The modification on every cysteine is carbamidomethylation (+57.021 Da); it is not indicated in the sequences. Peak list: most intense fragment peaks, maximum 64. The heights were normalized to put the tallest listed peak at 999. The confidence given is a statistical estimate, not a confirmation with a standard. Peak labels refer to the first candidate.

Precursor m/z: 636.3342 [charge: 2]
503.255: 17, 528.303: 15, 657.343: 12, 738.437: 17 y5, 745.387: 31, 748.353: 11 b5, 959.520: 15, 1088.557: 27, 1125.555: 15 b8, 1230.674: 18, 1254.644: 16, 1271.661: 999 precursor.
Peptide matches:
- RFDDK(+86.04)YTLK	0.40

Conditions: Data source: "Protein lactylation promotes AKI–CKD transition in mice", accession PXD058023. Source organism: Mus musculus. Experimental condition: material: kidney. Peptides were generated by digestion with trypsin. Instrument = timsTOF Pro. Peaks come from MaxQuant's processed lists, in which most multiply charged fragments are given as 1+.